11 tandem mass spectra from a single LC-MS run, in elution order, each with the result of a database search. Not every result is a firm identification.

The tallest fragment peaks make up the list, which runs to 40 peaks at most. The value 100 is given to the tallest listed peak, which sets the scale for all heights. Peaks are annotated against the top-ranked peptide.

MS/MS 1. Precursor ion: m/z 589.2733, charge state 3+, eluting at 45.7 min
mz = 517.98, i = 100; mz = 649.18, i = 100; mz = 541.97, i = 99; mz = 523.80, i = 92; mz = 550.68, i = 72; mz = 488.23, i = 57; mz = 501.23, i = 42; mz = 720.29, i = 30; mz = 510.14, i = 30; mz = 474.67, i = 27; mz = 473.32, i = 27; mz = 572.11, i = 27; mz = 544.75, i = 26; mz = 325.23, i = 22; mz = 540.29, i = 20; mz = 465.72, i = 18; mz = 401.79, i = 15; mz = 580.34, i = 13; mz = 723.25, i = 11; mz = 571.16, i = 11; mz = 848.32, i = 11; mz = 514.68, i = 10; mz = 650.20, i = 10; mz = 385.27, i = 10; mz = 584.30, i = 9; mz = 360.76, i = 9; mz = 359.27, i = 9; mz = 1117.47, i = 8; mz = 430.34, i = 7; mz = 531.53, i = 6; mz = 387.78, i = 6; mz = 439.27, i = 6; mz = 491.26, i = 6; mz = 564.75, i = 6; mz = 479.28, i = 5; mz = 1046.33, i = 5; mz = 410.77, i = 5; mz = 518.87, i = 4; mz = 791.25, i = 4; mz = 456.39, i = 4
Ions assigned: 385.27 [y3], 649.18 [y5], 325.23 [y5 2+], 720.29 [y6], 360.76 [y6 2+], 791.25 [y7], 848.32 [y8], 473.32 [y9 2+], 359.27 [b1], 456.39 [b2], 488.23 [b7 2+], 1046.33 [b8], 523.80 [b8 2+], 1117.47 [b9], 723.25 [b5-H3PO4], 410.77 [b6-H3PO4 2+], 439.27 [b7-H3PO4 2+], 479.28 [b7-H2O 2+], 474.67 [b8-H3PO4 2+], 514.68 [b8-H2O 2+], 510.14 [b9-H3PO4 2+], 650.20 [y5 isotope]
Candidates, best first:
#1 (+229.16)-EPPTS(+79.97)PGAAPS(+79.97)PLR, 85%
#2 (+229.16)-EPPT(+79.97)SPGAAPS(+79.97)PLR, 15%
Chemical formula: C68[13C]4H119N18[15N]O28P2

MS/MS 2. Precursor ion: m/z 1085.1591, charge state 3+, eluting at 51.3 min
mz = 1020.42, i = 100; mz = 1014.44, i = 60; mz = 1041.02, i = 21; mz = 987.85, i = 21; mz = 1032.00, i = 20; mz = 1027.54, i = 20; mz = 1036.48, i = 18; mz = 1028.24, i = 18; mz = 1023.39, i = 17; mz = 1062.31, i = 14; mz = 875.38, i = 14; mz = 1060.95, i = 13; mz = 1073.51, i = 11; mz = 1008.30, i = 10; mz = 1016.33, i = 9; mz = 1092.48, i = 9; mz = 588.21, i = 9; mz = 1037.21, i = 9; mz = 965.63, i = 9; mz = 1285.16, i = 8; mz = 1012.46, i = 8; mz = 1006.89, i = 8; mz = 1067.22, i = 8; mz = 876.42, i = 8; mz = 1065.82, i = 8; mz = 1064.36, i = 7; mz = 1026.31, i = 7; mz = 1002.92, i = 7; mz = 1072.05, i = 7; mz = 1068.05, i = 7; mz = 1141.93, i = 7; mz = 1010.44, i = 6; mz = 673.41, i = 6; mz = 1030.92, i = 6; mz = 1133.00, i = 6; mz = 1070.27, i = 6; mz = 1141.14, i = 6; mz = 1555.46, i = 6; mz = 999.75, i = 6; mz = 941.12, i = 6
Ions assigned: 875.38 [y6], 1028.24 [y17 2+], 1092.48 [y18 2+], 588.21 [b4], 1070.27 [b8], 1555.46 [b13], 1014.44 [b17 2+], 965.63 [b17-H3PO4 2+], 1141.14 [b20-H3PO4 2+], 876.42 [y6 isotope]
Candidates, best first:
#1 (+229.16)-GEGDAPFS(+79.97)EPGTTSTQRPSS(+79.97)PETATK(+229.16), 60%
#2 (+229.16)-GEGDAPFSEPGTTS(+79.97)TQRPSS(+79.97)PETATK(+229.16), 5%

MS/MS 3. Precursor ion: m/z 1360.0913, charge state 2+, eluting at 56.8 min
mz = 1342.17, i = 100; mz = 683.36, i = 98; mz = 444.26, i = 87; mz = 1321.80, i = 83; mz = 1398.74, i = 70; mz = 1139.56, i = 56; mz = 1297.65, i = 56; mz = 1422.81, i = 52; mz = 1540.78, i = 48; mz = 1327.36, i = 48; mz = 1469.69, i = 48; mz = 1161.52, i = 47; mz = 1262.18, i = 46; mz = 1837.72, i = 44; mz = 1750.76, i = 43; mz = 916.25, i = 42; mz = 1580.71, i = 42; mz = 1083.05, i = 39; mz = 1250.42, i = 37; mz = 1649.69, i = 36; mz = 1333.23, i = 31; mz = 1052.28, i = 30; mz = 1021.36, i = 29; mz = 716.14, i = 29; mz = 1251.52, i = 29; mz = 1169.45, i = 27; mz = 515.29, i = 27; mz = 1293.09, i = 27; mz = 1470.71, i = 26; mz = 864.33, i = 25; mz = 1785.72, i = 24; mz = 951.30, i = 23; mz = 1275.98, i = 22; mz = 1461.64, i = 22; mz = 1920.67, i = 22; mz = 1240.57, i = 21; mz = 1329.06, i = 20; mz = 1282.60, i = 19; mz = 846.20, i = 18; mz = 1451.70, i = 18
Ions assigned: 444.26 [y4], 515.29 [y5], 683.36 [y7], 864.33 [y8], 951.30 [y9], 1052.28 [y10], 1139.56 [y11], 1240.57 [y12], 1297.65 [y13], 1398.74 [y14], 1469.69 [y15], 1540.78 [y16], 1785.72 [y19], 1021.36 [b10], 1250.42 [b13], 1321.80 [b14], 1422.81 [b15], 1580.71 [b17], 716.14 [b7-H2O], 1161.52 [b12-H2O], 1461.64 [b16-H2O], 1649.69 [b18-H2O], 1750.76 [b19-H2O], 1837.72 [b20-H2O], 1451.70 [y15-H2O or a16], 1251.52 [b13 isotope], 1470.71 [y15 isotope]
Candidates, best first:
#1 (+42.01)-MEDSASASLSSAAATGTSTST(+79.97)PAAPTAR, 95%
Chemical formula: C105H176N31O49PS

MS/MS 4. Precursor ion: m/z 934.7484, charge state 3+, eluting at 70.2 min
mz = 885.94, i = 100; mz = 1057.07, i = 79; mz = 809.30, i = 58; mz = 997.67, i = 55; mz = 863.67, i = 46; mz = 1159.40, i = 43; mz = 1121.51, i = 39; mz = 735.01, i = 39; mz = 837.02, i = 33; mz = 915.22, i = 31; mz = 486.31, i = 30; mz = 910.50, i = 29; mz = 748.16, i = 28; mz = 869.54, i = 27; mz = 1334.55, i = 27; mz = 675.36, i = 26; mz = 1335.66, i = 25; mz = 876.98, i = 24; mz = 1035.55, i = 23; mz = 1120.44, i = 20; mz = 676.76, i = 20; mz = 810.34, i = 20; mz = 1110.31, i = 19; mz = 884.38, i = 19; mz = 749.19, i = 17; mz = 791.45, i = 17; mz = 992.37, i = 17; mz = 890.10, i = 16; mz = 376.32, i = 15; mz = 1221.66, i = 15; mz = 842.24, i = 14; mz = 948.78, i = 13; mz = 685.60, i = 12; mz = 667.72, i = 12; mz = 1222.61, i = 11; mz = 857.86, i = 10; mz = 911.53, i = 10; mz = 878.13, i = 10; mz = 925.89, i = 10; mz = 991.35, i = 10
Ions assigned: 376.32 [y1], 675.36 [y4], 842.24 [y5], 735.01 [y11 2+], 884.38 [y13 2+], 948.78 [y14 2+], 997.67 [y15 2+], 1159.40 [y18 2+], 486.31 [b2], 809.30 [b5], 1035.55 [b7], 1221.66 [b8], 1334.55 [b9], 791.45 [y12 2+ or b5-H2O], 1110.31 [y7 or y17 2+], 810.34 [b5 isotope], 1222.61 [b8 isotope], 1335.66 [b9 isotope]
Candidates, best first:
#1 (+229.16)-QQPPEPEWIGDGEST(+79.97)S(+79.97)PSDK(+229.16), 55%
#2 (+229.16)-QQPPEPEWIGDGES(+79.97)TS(+79.97)PSDK(+229.16), 40%

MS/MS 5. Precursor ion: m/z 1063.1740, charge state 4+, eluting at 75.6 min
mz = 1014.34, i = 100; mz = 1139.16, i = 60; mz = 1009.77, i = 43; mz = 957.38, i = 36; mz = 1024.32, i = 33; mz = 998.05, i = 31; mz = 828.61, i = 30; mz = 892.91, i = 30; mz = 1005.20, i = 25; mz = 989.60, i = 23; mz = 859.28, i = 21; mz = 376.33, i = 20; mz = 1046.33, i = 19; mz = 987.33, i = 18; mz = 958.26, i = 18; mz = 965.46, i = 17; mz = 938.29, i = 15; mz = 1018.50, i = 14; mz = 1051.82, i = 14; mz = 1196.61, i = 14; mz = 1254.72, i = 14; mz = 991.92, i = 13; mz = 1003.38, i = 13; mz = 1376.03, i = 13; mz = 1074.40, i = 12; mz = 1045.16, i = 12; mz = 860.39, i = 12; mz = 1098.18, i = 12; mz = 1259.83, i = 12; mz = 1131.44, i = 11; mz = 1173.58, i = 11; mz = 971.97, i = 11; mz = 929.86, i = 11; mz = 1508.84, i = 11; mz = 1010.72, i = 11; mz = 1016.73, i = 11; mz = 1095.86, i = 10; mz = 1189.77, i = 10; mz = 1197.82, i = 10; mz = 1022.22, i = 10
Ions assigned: 376.33 [y1], 987.33 [y6], 929.86 [y13 2+], 1051.82 [y15 2+], 859.28 [b6], 828.61 [b13 2+], 892.91 [b14 2+], 957.38 [b15 2+], 1074.40 [b17 2+], 1139.16 [b18 2+], 1376.03 [b22 2+], 1046.33 [y16-H3PO4 2+], 938.29 [y14-H3PO4 2+ or b7-H2O], 1196.61 [b19 2+ or b9-H2O], 860.39 [b6 isotope]
Candidates, best first:
#1 (+229.16)-MAGQEIPEEGREVEEFSEDDDEDDS(+79.97)DDS(+79.97)EAEK(+229.16), 85%
Chemical formula: C160[13C]8H257N39[15N]2O81P2S

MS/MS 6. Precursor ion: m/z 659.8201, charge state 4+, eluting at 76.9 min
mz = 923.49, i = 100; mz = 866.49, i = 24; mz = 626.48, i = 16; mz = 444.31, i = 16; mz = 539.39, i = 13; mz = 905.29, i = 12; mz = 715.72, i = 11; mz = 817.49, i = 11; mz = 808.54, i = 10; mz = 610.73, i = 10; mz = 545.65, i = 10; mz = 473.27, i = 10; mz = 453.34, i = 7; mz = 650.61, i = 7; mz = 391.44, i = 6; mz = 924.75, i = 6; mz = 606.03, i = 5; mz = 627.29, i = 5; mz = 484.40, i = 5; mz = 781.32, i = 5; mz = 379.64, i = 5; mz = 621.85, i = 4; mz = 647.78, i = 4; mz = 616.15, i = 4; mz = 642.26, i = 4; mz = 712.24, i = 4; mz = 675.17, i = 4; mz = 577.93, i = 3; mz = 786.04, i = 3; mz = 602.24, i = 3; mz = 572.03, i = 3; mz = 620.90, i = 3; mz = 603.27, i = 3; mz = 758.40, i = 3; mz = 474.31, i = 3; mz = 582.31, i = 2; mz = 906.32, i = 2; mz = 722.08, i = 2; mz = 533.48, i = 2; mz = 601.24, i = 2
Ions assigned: 484.40 [y4], 781.32 [y7], 866.49 [y15 2+], 675.17 [b5], 905.29 [b7], 817.49 [y15-H3PO4 2+ or y14 2+], 906.32 [b7 isotope]
Candidates, best first:
#1 (+229.16)-SGTAETEPVEQDSS(+79.97)QPSLPLVR, 50%
#2 (+229.16)-SGTAETEPVEQDS(+79.97)SQPSLPLVR, 30%
#3 (+229.16)-SGTAETEPVEQDSSQPS(+79.97)LPLVR, 5%

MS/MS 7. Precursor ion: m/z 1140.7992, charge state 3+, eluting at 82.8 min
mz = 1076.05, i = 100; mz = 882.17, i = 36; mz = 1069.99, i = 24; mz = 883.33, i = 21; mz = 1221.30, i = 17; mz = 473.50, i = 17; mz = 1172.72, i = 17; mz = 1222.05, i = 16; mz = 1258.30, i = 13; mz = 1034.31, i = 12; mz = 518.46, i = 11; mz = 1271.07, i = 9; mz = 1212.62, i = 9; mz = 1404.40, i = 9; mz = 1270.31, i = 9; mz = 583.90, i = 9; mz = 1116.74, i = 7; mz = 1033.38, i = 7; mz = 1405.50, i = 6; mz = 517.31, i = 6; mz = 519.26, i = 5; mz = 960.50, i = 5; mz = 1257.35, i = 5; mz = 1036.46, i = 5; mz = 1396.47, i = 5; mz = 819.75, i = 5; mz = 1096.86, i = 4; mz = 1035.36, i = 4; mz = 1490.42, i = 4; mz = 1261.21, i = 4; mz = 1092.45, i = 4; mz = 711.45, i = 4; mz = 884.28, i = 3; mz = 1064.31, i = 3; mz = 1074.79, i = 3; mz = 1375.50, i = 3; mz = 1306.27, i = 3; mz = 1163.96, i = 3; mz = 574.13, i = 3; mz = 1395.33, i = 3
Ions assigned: 574.13 [y3], 711.45 [y4], 518.46 [y7 2+], 583.90 [y8 2+], 1221.30 [y17 2+], 1270.31 [y18 2+], 517.31 [b3], 882.17 [b6], 1257.35 [b9], 1404.40 [b10], 1033.38 [y15-H3PO4 2+], 1172.72 [y17-H3PO4 2+], 1212.62 [y17-H2O 2+], 1375.50 [b21-H3PO4 2+], 883.33 [b6 isotope], 1405.50 [b10 isotope]
Candidates, best first:
#1 (+229.16)-DGDSYDPYDFS(+79.97)DT(+79.97)EEEMPQVHTPK(+229.16), 85%
Chemical formula: C136[13C]8H210N30[15N]2O58P2S

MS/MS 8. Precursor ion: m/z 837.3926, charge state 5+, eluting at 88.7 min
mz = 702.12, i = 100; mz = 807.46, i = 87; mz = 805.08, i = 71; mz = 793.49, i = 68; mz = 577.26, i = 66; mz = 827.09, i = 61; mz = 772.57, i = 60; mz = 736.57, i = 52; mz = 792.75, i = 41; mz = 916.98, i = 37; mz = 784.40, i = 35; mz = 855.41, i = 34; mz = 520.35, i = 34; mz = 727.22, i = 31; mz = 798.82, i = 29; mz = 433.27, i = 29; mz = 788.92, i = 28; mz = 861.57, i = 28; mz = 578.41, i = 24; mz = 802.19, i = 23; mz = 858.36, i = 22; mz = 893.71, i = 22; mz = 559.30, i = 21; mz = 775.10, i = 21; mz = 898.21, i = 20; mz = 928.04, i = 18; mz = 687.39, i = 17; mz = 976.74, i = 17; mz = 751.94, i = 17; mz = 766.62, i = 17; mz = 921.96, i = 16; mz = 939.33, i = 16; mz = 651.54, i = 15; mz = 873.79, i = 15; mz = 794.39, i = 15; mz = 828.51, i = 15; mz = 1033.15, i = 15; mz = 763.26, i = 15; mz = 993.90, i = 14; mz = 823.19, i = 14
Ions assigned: 433.27 [y2], 520.35 [y3], 577.26 [y4], 858.36 [b5], 559.30 [y4-H2O], 578.41 [y4 isotope]
Candidates, best first:
#1 (+229.16)-IEEQELS(+79.97)ENTSLPAEEANGSLSEEEANGPELGSGK(+229.16), 15%
#2 (+229.16)-IEEQELSENTS(+79.97)LPAEEANGSLSEEEANGPELGSGK(+229.16), 15%
#3 (+229.16)-IEEQELSENTSLPAEEANGSLS(+79.97)EEEANGPELGSGK(+229.16), 10%
#4 (+229.16)-IEEQELSENTSLPAEEANGS(+79.97)LSEEEANGPELGSGK(+229.16), 10%

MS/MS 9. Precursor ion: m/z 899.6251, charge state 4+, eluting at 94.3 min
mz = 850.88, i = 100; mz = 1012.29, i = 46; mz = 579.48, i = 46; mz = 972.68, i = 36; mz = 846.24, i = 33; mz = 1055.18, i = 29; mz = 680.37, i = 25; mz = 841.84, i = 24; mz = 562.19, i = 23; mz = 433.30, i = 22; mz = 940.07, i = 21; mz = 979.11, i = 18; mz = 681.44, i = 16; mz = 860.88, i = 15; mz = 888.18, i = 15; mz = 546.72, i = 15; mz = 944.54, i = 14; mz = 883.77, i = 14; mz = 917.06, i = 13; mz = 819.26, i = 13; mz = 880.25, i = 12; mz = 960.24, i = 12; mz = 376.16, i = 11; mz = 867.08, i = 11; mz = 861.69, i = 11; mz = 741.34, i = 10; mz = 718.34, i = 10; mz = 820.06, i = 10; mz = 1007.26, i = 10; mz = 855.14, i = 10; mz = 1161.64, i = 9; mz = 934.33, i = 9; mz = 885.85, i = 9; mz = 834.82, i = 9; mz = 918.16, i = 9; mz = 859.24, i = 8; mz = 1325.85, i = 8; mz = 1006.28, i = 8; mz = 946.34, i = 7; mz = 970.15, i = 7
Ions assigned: 376.16 [y1], 433.30 [y2], 562.19 [y3], 718.34 [y5], 946.34 [y7], 741.34 [b5], 859.24 [y13-H3PO4 2+], 972.68 [b14-H2O 2+]
Candidates, best first:
#1 (+229.16)-EPGEVEFDIEEDYT(+79.97)T(+79.97)DEDM(+15.99)VEGVEGK(+229.16), 45%
#2 (+229.16)-EPGEVEFDIEEDY(+79.97)TT(+79.97)DEDM(+15.99)VEGVEGK(+229.16), 20%
#3 (+229.16)-EPGEVEFDIEEDY(+79.97)T(+79.97)TDEDM(+15.99)VEGVEGK(+229.16), 20%

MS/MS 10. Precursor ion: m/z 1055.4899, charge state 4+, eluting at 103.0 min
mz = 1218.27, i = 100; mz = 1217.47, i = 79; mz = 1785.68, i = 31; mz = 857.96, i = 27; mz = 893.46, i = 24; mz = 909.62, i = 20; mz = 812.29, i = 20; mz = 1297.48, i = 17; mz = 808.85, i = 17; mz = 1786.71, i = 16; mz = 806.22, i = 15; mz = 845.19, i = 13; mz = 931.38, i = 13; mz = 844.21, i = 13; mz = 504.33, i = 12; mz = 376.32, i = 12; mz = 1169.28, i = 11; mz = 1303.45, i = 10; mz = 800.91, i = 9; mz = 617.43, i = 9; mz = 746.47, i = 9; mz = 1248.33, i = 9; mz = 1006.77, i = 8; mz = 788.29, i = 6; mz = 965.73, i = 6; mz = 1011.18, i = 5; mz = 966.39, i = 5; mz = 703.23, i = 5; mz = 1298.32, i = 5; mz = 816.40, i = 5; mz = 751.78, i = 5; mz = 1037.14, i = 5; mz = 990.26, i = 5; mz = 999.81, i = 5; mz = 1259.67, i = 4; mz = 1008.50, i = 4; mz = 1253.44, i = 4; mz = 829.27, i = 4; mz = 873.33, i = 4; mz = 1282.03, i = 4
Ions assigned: 376.32 [y1], 504.33 [y2], 617.43 [y3], 746.47 [y4], 1169.28 [y19 2+], 1217.47 [y20 2+], 1253.44 [y21 2+], 703.23 [b4], 931.38 [b6], 800.91 [b11 2+], 857.96 [b13 2+], 1785.68 [b14], 893.46 [b14 2+], 751.78 [b11-H3PO4 2+], 808.85 [b13-H3PO4 2+], 1786.71 [b14 isotope]
Candidates, best first:
#1 (+229.16)-VENMDIS(+79.97)DEEEGGAPPPGSPQVLEEDEAELELQK(+229.16), 90%
Chemical formula: C170[13C]8H283N40[15N]2O71PS

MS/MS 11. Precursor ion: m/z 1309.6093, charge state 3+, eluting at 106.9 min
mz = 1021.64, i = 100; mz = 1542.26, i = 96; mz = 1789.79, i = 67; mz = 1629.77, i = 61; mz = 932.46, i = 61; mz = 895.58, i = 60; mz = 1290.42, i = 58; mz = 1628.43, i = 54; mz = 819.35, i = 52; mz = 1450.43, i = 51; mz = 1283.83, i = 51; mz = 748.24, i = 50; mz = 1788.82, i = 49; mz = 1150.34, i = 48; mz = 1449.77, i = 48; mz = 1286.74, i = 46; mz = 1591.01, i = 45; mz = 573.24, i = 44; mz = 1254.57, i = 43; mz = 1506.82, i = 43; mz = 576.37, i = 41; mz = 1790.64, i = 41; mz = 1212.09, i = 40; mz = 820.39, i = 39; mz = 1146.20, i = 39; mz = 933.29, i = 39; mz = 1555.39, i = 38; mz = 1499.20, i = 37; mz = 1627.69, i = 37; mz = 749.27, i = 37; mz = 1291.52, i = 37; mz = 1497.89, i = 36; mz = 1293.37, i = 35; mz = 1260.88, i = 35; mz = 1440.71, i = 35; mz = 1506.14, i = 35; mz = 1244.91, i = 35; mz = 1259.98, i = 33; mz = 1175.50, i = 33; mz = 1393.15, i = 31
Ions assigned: 576.37 [y3], 748.24 [y5], 819.35 [y6], 932.46 [y7], 1021.64 [y16 2+], 1244.91 [y20 2+], 573.24 [b3], 1788.82 [b16], 1497.89 [b26 2+], 1506.14 [b27-H3PO4 2+], 1627.69 [b30-H3PO4 2+], 933.29 [y7 isotope]
Candidates, best first:
#1 (+229.16)-LDDAHSLGSGAGEGYEPIS(+79.97)DDELDEILAGDAEK(+229.16), 70%
#2 (+229.16)-LDDAHS(+79.97)LGSGAGEGYEPISDDELDEILAGDAEK(+229.16), 10%
#3 (+229.16)-LDDAHSLGS(+79.97)GAGEGYEPISDDELDEILAGDAEK(+229.16), 5%

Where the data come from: The sample was sourced from Homo sapiens. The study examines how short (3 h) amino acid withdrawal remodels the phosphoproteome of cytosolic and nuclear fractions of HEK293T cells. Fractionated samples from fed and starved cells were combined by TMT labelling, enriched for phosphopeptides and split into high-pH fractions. Conditions of this sample: strain: HEK293T; material: cells; extract: phosphopeptide enrichment (Fe-NTA); fraction: 3. Proteins were proteolysed with trypsin. Instrument and fragmentation method: Orbitrap Fusion Lumos, CID. MS2 resolution: low (0.5 m/z tolerance).